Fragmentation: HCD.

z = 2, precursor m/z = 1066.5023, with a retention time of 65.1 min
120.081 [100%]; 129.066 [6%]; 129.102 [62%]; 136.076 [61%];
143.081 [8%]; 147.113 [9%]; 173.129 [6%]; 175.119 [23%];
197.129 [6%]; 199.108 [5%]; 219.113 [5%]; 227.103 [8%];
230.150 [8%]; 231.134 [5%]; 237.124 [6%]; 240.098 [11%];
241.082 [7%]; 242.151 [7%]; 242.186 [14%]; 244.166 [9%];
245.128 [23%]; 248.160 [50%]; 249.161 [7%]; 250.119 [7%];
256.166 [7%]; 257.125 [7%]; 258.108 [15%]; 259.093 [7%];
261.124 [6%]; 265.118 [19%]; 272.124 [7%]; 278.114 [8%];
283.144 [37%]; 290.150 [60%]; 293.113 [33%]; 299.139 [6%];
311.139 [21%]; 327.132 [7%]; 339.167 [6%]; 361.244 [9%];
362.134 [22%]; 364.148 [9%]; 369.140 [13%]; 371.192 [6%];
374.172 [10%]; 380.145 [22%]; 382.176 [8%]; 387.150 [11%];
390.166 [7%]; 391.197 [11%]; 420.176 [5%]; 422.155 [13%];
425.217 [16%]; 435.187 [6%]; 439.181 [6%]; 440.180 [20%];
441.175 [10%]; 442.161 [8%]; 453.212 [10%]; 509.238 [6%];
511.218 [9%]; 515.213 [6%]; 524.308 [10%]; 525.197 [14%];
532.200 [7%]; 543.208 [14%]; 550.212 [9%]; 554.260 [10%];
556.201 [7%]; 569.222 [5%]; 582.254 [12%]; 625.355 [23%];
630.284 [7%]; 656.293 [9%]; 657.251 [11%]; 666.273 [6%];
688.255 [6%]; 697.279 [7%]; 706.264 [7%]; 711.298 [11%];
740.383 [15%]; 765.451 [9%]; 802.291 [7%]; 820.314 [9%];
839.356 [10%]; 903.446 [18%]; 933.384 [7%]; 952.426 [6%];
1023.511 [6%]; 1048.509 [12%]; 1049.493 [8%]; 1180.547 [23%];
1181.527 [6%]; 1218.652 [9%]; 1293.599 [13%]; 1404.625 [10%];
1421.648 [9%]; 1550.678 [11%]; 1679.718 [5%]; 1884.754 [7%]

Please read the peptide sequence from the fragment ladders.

Given a precursor m/z of 1066.5023 and a charge of 2+, the neutral mass equals 2130.990 Da.

y series | from C-terminus | start H2O + H+ (19.018):
y2 248.160: +229.142 = tentatively K + T, order unknown
y3 361.244: +113.084 = L/I
y4 524.308: +163.064 = Y
y5 625.355: +101.047 = T
y6 740.383: +115.028 = D
y7 903.446: +163.063 = Y
y9 1180.547: +277.101 = tentatively N + Y, order unknown
Final y -> MH+: 951.45 = a stretch that the mass alone does not identify

b ions read from the N-terminal end; the starting point is a proton (1.007):
b2 143.081: +142.074 = tentatively A + A
b3 290.150: +147.069 = F
b4 453.212: +163.062 = Y
b5 582.254: +129.042 = E
b6 711.298: +129.044 = E
b7 839.356: +128.058 = Q

From b 839.356, y 1180.547 and the neutral mass: 113.10 = L/I

From these steps alone: <gap 142.074>FYEEQL<gap 277.101>YDTYL<gap 229.142>. Any L could be I.

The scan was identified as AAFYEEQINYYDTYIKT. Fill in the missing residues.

Gap 142.074 -> AA (142.074)
Gap 277.101 -> NY (277.106)
Gap 229.142 -> KT (229.143)
Peptide mass: 2130.979 Da (calculated).

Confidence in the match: confident, 99%
Peak labels:
* 120.081 = immonium F
* 136.076 = immonium Y
* 143.081 = b2+
* 230.150 = y2-H2O+
* 231.134 = y2-NH3+
* 248.160 = y2+
* 290.150 = b3+
* 361.244 = y3+
* 362.134 = int YDT-H2O
* 369.140 = int EEQ-H2O
* 371.192 = int EQI
* 380.145 = int YDT
* 382.176 = int AFY
* 387.150 = int EEQ
* 391.197 = int INY
* 422.155 = int YEE
* 425.217 = a4+
* 440.180 = int FYE
* 441.175 = int NYY
* 442.161 = int YYD
* 453.212 = b4+
* 511.218 = int AFYE
* 524.308 = y4+
* 543.208 = int YYDT
* 550.212 = int YEEQ
* 554.260 = a5+
* 556.201 = int NYYD
* 569.222 = int FYEE
* 582.254 = b5+
* 625.355 = y5+
* 711.298 = b6+
* 740.383 = y6+
* 839.356 = b7+
* 903.446 = y7+
* 1180.547 = y9+